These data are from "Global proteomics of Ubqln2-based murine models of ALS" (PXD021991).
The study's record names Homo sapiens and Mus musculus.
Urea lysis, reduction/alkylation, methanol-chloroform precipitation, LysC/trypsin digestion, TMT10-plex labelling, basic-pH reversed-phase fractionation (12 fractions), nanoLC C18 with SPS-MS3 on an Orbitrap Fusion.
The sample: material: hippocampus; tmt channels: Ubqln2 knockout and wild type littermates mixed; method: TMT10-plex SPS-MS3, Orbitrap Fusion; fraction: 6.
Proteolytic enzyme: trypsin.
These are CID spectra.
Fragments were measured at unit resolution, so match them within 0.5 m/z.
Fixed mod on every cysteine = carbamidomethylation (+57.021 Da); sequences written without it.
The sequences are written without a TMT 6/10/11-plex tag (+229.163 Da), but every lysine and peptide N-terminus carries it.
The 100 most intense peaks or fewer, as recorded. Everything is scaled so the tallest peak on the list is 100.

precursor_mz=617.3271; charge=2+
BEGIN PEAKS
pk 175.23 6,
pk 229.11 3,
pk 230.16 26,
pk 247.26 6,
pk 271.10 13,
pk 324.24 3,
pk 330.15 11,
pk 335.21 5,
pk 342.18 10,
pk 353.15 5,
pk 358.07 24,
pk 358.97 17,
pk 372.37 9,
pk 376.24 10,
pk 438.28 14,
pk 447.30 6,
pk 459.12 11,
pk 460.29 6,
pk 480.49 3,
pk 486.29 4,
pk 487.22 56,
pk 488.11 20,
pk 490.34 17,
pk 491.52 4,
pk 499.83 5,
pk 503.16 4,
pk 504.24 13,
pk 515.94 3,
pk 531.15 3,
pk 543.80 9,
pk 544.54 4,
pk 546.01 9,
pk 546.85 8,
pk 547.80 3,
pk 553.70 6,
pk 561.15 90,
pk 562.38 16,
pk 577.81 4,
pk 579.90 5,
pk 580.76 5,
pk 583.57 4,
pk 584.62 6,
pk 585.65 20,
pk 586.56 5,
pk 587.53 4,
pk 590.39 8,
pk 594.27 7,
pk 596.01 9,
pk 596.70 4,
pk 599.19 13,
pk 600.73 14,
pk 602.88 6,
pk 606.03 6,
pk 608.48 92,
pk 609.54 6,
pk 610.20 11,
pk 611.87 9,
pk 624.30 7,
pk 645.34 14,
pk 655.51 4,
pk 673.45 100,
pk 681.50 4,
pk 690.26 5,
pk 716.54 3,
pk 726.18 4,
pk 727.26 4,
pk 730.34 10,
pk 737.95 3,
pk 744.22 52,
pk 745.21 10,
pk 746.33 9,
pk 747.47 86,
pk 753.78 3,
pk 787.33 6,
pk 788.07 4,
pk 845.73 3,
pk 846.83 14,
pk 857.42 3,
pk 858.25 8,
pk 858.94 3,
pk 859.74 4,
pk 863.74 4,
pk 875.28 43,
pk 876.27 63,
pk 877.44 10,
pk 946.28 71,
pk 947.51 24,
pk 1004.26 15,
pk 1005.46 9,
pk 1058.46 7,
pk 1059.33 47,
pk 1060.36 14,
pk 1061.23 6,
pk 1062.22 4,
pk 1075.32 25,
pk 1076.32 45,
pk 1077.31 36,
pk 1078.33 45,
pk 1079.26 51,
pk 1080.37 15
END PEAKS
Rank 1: QEGEAMALR (very strong)
Modifications: only the fixed ones | Monoisotopic mass: 1232.6386 Da | Explained intensity: 40% | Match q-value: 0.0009 | Organism: Mus musculus
Peak identities:
prec-H2O²⁺ 608.48
y(5) 561.15
b(7) 946.28
y(8) 876.27
b(2) 487.22
b(5) 744.22
b(8) 1059.33
b(6) 875.28
b(1) 358.07
b(2) isotope 488.11
b(8) isotope 1060.36
y(2)-NH3 271.10
a(2) 459.12
a(1) 330.15
b(5) isotope 745.21
y(8) isotope 877.44
b(6)-NH3 or y(8)-H2O 858.25
y(6) 690.26
b(5)-NH3 727.26
b(5)-H2O 726.18